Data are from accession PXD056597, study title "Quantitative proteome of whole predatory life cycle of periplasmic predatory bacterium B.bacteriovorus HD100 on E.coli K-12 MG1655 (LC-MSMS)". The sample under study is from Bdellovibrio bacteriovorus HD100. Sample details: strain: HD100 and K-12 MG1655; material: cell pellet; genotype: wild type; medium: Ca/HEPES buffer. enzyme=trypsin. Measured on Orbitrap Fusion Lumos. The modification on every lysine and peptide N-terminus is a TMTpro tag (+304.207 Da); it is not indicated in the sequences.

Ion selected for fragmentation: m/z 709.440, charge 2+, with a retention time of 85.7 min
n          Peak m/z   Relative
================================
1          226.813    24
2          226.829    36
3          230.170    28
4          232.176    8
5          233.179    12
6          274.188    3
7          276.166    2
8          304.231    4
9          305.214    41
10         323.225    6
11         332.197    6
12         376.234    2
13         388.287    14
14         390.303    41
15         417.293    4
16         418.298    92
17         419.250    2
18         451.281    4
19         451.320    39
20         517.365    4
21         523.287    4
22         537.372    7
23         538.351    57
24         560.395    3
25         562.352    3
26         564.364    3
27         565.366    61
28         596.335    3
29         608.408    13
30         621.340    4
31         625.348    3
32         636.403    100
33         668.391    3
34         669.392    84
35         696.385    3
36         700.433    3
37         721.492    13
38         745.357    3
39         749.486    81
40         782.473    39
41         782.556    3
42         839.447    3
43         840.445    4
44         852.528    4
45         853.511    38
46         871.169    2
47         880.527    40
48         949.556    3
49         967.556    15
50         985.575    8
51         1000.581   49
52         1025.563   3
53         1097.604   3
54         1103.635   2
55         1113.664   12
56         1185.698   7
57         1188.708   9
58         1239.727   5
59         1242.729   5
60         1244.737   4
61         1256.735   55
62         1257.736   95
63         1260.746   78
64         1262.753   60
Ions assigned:
b3	636.403
b1	418.298
y3	669.392
b4	749.486
b2	565.366
y2	538.351
y6	1000.581
a1	390.303
tag ion	305.214
b5	880.527
y4	782.473
y1	451.320
y5	853.511
b6	967.556
a4	721.492
a3	608.408
a2	537.372
FAI internal	332.197
a5	852.528
b6-H2O	949.556
parent-H2O²⁺	700.433
Top hit: LFAIMSK
Assignment confidence: secure, 99%
Cleavages seen: 6 of 6; Organism: Bdellovibrio bacteriovorus; Measured neutral mass: 1416.865 Da